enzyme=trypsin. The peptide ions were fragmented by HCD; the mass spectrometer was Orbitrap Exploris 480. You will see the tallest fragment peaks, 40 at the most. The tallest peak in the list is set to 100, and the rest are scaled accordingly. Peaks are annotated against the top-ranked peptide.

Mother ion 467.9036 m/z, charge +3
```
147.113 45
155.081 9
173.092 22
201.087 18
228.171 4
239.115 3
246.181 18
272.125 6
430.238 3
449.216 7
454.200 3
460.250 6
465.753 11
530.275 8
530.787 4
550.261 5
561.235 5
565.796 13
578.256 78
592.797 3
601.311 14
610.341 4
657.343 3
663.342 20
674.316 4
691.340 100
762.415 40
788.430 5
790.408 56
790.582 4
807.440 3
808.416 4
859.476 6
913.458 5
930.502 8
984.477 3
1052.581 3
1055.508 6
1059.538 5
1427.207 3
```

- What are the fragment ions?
  147.113 is y(1) +K; 788.430 is y(6); 859.476 is y(7) +A; 430.238 is y(7)^2+; 930.502 is y(8) +A; 465.753 is y(8)^2+; 1059.538 is y(9) +E; 530.275 is y(9)^2+; 565.796 is y(10)^2+ +A; 601.311 is y(11)^2+ +A; 201.087 is b(2) +AE; 272.125 is b(3) +A; 592.797 is y(11)-17^2+; 454.200 is b(5)-18; 173.092 is a(2)

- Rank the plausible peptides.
  #1 AEAAEAANRELEK - confident